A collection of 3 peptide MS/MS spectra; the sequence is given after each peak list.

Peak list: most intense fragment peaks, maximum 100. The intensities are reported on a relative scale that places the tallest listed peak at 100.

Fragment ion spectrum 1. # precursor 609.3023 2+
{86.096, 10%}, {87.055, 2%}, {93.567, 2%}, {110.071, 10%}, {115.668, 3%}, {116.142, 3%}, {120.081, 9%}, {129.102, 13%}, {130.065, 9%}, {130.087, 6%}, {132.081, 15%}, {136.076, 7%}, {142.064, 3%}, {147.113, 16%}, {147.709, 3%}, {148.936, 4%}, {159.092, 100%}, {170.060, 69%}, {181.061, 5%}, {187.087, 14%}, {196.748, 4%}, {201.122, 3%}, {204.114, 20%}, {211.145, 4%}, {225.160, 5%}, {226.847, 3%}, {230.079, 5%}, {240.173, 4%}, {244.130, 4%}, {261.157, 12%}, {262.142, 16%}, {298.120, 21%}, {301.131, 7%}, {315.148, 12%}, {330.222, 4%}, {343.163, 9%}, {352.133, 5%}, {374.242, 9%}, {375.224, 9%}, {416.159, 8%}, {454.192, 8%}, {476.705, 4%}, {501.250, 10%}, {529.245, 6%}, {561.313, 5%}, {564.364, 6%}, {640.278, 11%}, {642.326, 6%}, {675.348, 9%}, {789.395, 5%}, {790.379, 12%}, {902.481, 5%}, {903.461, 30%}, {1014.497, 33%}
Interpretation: WQLDNWLN[Deamidated]K (0.90)
Explained peaks:
86.096,Imm-L/I
87.055,Imm-N
129.102,y1-H2O
130.087,y1-NH3
147.113,y1
159.092,Imm-W
230.079,int DN
244.130,y2-H2O
262.142,y2
298.120,b2-NH3
301.131,int NW
315.148,b2
343.163,int LDN
375.224,y3
416.159,int DNW
529.245,int LDNW
561.313,y4
640.278,b5-NH3
675.348,y5
790.379,y6
903.461,y7
1014.497,y8-NH3

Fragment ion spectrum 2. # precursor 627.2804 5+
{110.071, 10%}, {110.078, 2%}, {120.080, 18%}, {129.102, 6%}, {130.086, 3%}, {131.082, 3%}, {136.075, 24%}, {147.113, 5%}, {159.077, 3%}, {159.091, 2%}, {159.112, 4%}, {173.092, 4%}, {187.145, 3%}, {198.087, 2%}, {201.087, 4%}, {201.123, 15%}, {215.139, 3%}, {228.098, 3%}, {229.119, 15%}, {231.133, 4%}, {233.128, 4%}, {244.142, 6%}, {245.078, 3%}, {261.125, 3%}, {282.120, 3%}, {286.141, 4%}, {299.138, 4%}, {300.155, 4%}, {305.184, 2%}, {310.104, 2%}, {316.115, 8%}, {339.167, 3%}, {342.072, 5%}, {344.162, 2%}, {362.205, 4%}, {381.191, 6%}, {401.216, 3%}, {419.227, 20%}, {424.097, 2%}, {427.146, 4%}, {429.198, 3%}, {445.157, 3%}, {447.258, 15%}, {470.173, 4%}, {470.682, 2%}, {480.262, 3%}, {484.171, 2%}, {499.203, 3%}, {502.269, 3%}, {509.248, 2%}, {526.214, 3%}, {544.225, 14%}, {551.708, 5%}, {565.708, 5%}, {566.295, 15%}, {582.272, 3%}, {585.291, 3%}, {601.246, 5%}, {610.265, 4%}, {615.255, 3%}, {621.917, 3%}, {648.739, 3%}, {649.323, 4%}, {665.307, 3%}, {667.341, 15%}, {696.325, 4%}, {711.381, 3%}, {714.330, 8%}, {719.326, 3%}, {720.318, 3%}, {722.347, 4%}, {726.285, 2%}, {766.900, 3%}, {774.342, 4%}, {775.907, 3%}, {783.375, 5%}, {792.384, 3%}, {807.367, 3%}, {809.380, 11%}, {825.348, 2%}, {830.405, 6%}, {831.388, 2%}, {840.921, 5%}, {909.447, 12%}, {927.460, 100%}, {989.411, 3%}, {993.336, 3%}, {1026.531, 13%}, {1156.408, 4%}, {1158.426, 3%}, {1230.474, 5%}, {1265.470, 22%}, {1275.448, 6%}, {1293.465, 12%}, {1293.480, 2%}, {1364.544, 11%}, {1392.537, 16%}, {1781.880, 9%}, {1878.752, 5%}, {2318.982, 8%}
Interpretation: VEAEDVGVYYC[+125.0477]M[+15.9949]QQREYPYTFGGGTK with an M+1 precursor (0.85)
Explained peaks:
120.080,Imm-F
129.102,y1-H2O
130.086,y1-NH3
131.082,int GT-CO
136.075,Imm-Y
147.113,y1
159.077,int GT
173.092,y4-NH3(2+)
201.087,int EA
201.123,a2
229.119,b2
231.133,y2-NH3
233.128,int YP-CO
245.078,int ED
261.125,int YP
300.155,b3
305.184,y3
316.115,int AED
362.205,y4
401.216,y5-H2O
419.227,y5
429.198,b4
445.157,int EAED
526.214,b5-H2O
544.225,b5
566.295,y6
649.323,y7-H2O
667.341,y7
830.405,y8
909.447,y9-H2O
927.460,y9

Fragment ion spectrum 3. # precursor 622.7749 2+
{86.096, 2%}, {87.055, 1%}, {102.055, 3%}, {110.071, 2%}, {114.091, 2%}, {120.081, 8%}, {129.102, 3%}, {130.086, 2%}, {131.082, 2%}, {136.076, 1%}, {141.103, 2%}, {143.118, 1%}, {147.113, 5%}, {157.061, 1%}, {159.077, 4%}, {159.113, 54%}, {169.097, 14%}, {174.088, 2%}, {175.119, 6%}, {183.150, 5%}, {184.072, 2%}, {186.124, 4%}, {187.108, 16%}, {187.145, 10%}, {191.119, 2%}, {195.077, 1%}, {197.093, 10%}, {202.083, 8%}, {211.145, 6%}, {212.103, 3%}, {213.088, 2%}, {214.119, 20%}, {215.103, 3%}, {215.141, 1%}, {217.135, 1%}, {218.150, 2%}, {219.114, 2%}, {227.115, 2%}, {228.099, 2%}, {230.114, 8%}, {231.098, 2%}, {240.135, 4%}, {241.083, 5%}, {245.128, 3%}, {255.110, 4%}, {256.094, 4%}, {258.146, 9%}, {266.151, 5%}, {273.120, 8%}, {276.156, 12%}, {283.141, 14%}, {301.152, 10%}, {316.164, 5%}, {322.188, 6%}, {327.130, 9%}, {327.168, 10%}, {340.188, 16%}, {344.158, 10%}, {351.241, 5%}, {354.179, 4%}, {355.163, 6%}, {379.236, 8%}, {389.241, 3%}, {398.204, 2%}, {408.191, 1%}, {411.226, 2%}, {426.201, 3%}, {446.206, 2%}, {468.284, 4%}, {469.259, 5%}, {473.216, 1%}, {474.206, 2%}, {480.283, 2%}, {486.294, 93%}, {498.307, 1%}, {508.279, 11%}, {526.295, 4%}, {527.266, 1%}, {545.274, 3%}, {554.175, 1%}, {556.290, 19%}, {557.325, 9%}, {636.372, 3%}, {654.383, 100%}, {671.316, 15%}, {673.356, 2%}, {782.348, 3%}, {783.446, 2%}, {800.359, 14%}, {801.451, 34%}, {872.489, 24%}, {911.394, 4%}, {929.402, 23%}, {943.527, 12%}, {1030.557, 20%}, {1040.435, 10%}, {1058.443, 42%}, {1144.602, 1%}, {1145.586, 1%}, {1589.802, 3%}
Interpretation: SVEEEDSFFR (0.99)
Explained peaks:
102.055,Imm-E
120.081,Imm-F
159.113,a2
169.097,b2-H2O
175.119,y1
187.108,b2
322.188,y2
469.259,y3
556.290,y4
671.316,y5
782.348,y6-H2O
800.359,y6
911.394,y7-H2O
929.402,y7
1040.435,y8-H2O
1058.443,y8

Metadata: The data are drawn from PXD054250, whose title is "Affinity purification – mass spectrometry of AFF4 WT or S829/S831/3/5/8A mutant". This sample is of Homo sapiens origin. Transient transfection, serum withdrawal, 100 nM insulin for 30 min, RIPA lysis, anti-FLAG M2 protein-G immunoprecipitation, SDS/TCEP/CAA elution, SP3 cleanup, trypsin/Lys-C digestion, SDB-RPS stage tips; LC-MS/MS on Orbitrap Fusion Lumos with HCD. Digestion of the proteins employed trypsin. MS/MS acquired on Orbitrap Fusion Lumos. Multiply charged fragments may be listed at their singly charged m/z, since the data were charge-deconvoluted.